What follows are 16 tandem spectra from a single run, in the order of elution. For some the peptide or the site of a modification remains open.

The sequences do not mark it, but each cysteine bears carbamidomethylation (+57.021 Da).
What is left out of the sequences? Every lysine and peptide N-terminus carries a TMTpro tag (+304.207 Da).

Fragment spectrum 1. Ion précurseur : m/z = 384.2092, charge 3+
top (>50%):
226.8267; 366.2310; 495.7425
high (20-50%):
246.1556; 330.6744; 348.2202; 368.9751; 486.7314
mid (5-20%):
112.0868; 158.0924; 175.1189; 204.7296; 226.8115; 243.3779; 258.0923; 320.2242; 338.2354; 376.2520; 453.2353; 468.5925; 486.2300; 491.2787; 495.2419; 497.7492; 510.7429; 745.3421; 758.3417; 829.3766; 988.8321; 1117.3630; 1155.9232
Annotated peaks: 175.1189 is y1, 246.1556 is y2, 330.6744 is y5^2+, 376.2520 is b1, 491.2787 is b2, 453.2353 is b5^2+, 158.0924 is y1-NH3, 486.2300 is y4-H2O, 758.3417 is y6-NH3, 112.0868 is immonium R-NH3
Possible peptides: {"ADREEAR": "75%", "another sequence or form": "25%"}

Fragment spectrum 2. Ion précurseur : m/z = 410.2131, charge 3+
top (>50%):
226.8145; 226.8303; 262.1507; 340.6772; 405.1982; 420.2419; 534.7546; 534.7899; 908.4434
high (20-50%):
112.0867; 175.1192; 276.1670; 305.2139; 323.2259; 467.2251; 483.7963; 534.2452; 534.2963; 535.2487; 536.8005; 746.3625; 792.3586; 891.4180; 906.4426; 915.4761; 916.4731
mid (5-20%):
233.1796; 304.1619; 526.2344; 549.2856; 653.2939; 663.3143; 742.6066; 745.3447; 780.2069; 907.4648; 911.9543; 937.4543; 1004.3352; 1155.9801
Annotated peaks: 175.1192 is y1, 304.1619 is y2, 467.2251 is y3, 340.6772 is y5^2+, 405.1982 is y6^2+, 420.2419 is b1, 549.2856 is b2, 792.3586 is y6-NH3, 907.4648 is b5-H2O, 908.4434 is b5-NH3, 112.0867 is immonium R-NH3, 305.2139 is tag ion
Possible peptides: {"DEGRYER": "85%", "another sequence or form": "15%"}

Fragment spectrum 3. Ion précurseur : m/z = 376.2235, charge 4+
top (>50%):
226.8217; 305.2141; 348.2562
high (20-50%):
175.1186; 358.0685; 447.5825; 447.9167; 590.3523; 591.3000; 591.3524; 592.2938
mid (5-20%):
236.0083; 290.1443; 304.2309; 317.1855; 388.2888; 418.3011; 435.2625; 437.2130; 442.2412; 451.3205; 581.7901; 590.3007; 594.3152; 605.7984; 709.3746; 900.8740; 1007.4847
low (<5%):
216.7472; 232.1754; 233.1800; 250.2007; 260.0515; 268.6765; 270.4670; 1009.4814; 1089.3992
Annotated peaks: 175.1186 is y1, 290.1443 is y2, 437.2130 is y3, 435.2625 is y4^2+, 317.1855 is b3^2+, 305.2141 is tag ion
Possible peptides: {"RGDKFDR": "80%", "another sequence or form": "20%"}

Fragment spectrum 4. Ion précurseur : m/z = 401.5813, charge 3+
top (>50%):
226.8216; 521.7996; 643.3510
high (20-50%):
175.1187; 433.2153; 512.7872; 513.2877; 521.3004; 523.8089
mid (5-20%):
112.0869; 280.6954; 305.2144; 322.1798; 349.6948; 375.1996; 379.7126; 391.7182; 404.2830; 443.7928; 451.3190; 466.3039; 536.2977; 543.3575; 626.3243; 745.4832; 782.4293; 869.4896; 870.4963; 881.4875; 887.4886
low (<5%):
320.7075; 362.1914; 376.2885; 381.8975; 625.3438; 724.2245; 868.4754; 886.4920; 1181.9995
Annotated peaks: 175.1187 is y1, 433.2153 is y4, 643.3510 is y6, 322.1798 is y6^2+, 404.2830 is b1, 280.6954 is b2^2+, 625.3438 is y6-H2O, 626.3243 is y6-NH3, 782.4293 is y7-NH3, 391.7182 is y7-NH3^2+, 543.3575 is b2-NH3, 320.7075 is b3-NH3^2+, 376.2885 is a1, 112.0869 is immonium R-NH3, 305.2144 is tag ion
Possible peptides: {"VRPLGSNR": "75%", "another sequence or form": "25%"}

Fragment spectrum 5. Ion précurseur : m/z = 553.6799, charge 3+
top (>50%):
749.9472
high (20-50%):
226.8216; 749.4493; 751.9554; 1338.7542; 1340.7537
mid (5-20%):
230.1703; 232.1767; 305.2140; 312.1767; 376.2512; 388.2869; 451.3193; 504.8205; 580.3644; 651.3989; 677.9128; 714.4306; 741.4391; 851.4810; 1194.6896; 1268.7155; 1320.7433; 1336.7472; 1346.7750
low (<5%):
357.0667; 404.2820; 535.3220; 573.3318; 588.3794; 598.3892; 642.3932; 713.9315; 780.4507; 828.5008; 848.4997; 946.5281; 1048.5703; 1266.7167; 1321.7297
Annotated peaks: 451.3193 is y1, 580.3644 is y2, 651.3989 is y3, 851.4810 is y5, 642.3932 is y6^2+, 376.2512 is b1, 504.8205 is b4^2+, 305.2140 is tag ion
Possible peptides: {"AKAEAEK": "90%"}

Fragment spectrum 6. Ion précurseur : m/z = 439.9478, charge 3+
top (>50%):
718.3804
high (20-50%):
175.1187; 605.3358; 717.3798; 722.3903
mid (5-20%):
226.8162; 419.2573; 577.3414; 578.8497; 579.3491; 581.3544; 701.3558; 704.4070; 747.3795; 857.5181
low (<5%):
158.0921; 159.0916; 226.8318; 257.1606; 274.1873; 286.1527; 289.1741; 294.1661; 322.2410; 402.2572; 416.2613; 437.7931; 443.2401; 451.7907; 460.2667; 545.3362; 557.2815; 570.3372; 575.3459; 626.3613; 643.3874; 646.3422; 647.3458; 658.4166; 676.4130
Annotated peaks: 175.1187 is y1, 416.2613 is y3, 643.3874 is y5, 857.5181 is y7, 402.2572 is b4^2+, 451.7907 is b5^2+, 158.0921 is y1-NH3, 286.1527 is y2-NH3, 626.3613 is y5-NH3, 545.3362 is b2-NH3, 658.4166 is b3-NH3
Possible peptides: {"RTIQVLQR": "90%"}

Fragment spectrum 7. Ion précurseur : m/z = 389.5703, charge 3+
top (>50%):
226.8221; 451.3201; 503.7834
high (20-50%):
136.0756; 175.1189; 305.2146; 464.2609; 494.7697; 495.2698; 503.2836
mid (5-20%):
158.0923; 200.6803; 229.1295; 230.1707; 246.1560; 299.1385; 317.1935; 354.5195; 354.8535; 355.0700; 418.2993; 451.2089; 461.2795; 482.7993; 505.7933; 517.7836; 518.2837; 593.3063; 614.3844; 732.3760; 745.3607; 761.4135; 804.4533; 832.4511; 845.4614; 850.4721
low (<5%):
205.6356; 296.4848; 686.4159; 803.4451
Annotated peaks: 175.1189 is y1, 246.1560 is y2, 317.1935 is y3, 464.2609 is y4, 593.3063 is y5, 418.2993 is b1, 461.2795 is b5^2+, 158.0923 is y1-NH3, 229.1295 is y2-NH3, 732.3760 is y6-NH3, 686.4159 is b3-NH3, 305.2146 is tag ion
Possible peptides: {"IREFAAR": "70%", "LERFAAR": "25%"}

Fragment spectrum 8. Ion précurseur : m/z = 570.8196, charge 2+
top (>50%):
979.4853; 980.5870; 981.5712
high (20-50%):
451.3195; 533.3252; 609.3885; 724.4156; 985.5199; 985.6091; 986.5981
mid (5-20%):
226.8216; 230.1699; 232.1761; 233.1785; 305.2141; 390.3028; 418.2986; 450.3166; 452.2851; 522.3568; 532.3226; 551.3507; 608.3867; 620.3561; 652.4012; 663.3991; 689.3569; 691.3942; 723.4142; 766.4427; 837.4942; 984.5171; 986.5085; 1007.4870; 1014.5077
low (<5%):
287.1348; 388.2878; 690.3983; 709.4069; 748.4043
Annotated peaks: 689.3569 is y6, 452.2851 is b1, 652.4012 is b3, 837.4942 is b5, 287.1348 is y2-NH3, 305.2141 is tag ion
Possible peptides: {"FSLANER": "35%", "another sequence or form": "65%"}

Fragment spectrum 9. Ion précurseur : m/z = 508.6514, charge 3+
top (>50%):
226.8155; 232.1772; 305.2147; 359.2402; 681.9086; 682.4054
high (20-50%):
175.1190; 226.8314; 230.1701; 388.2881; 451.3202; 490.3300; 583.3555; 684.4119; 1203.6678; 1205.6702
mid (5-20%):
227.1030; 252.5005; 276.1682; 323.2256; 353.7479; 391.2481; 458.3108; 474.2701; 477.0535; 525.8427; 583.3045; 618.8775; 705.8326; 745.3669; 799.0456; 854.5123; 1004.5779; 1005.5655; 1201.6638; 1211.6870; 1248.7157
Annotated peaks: 175.1190 is y1, 359.2402 is y3, 474.2701 is y4, 525.8427 is b4^2+, 583.3555 is b5^2+, 618.8775 is b6^2+, 305.2147 is tag ion
Possible peptides: {"EKALDALR": "65%", "another sequence or form": "35%"}

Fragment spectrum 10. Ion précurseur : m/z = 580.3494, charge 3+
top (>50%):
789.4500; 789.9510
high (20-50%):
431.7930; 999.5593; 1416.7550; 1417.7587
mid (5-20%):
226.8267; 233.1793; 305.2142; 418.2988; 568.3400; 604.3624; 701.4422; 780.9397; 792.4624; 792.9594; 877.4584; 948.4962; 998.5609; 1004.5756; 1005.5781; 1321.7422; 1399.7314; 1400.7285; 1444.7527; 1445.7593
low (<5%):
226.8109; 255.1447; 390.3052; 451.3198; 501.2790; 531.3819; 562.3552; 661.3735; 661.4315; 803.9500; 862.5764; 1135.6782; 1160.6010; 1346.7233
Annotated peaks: 451.3198 is y1, 1135.6782 is y7, 568.3400 is y7^2+, 1321.7422 is y9, 418.2988 is b1, 604.3624 is b3, 562.3552 is y2-NH3, 390.3052 is a1, 305.2142 is tag ion
Possible peptides: {"LDAGLTERQK": "80%", "another sequence or form": "20%"}

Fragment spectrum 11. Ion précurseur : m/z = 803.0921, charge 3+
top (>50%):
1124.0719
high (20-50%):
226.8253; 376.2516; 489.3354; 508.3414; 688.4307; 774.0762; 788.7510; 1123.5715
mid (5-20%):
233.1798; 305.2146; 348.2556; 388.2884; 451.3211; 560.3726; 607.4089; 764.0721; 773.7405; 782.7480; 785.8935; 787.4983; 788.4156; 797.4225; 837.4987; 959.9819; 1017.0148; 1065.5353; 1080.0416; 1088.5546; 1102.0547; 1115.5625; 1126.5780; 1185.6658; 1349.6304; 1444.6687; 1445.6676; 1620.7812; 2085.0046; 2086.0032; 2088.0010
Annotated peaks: 451.3211 is y1, 959.9819 is y13^2+, 376.2516 is b1, 489.3354 is b2, 348.2556 is a1, 797.4225 is prec-NH3^3+, 305.2146 is tag ion
Possible peptides: {"ALTFCEAEMDNLTRK": "55%", "another sequence or form": "45%"}

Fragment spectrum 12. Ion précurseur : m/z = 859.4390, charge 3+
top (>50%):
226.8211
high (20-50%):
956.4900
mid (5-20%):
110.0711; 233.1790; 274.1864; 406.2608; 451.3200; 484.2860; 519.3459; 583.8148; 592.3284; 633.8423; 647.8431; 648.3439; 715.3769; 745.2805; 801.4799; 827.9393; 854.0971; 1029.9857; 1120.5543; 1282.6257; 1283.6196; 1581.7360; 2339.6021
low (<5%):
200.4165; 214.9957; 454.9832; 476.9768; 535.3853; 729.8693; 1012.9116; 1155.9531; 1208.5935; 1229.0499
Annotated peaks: 274.1864 is y2, 956.4900 is y8, 1282.6257 is y10, 1581.7360 is y13, 406.2608 is b1, 519.3459 is b2, 801.4799 is b5, 583.8148 is b9^2+, 647.8431 is b10^2+, 110.0711 is immonium H, 648.3439 is b10^2+ iso1, 1283.6196 is y10 iso1
Possible peptides: {"TIPGQGHGNQYYPGVQWDVR": "90%"}

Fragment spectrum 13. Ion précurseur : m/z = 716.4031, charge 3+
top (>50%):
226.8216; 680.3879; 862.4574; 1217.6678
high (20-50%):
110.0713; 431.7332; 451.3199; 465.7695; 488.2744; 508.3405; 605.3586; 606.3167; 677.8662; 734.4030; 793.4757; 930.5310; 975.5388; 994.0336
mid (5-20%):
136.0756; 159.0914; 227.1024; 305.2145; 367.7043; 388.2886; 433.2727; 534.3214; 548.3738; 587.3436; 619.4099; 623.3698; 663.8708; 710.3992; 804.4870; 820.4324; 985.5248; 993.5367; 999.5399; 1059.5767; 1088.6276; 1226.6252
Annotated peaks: 451.3199 is y1, 508.3405 is y2, 433.2727 is b2, 534.3214 is b3, 605.3586 is b4, 734.4030 is b5, 862.4574 is b6, 975.5388 is b7, 1088.6276 is b8, 1217.6678 is b9, 677.8662 is b10^2+, 587.3436 is b4-H2O, 710.3992 is prec-NH3^3+, 110.0713 is immonium H, 305.2145 is tag ion
Possible peptides: {"GATAEQLLEHLGNGK via the M+1 peak": "90%"}

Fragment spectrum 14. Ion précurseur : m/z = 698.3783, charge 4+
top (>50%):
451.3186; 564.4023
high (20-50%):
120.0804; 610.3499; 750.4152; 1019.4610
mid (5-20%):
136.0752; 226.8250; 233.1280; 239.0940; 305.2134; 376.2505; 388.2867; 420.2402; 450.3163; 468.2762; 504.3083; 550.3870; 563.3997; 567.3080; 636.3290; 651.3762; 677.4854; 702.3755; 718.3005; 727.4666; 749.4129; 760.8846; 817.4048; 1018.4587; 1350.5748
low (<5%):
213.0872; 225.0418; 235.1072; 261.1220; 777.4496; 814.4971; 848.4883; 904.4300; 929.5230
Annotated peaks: 451.3186 is y1, 420.2402 is b1, 777.4496 is b4, 848.4883 is b5, 567.3080 is y7-NH3^2+, 305.2134 is tag ion
Possible peptides: {"DLLMALDGEQHLQQQVSEK": "60%", "another sequence or form": "40%"}
Likely also present: YFSDSDFDSYLK, charge 3, m/z 699.02; its peaks: 564.4023 is y2, 702.3755 is b3, 727.4666 is y3, 814.4971 is y4, 817.4048 is b4, 929.5230 is y5, 1019.4610 is b6

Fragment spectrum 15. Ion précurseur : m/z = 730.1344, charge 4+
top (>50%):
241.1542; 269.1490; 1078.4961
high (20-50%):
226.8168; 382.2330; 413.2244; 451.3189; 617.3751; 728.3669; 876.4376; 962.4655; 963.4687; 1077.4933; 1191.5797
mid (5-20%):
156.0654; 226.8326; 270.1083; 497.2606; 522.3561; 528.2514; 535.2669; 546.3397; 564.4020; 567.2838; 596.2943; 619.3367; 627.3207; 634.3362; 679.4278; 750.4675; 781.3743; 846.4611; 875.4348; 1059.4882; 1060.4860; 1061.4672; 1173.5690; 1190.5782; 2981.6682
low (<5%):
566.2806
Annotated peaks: 451.3189 is y1, 564.4020 is y2, 679.4278 is y3, 750.4675 is y4, 535.2669 is b2, 634.3362 is b3, 781.3743 is b4
Possible peptides: {"DDVM[+15.9949]GESLYNPM[+15.9949]LPGIVADLK": "90%"}

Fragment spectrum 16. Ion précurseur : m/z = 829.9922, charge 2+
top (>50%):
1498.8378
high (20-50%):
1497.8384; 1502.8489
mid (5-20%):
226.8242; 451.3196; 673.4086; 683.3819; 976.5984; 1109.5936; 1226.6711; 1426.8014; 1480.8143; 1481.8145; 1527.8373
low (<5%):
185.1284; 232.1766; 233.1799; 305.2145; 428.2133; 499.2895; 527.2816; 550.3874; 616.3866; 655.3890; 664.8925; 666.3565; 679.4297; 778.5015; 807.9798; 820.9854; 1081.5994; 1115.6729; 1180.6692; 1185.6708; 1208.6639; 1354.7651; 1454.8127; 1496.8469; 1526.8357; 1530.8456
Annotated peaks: 451.3196 is y1, 550.3874 is y2, 679.4297 is y3, 778.5015 is y4, 1109.5936 is b7, 1208.6639 is b8, 1081.5994 is a7, 1180.6692 is a8, 820.9854 is prec-H2O^2+, 305.2145 is tag ion
Possible peptides: {"WGAVYVEVK": "70%", "another sequence or form": "30%"}

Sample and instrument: Enzymatic digestion was performed using trypsin. Measured on Orbitrap Fusion Lumos.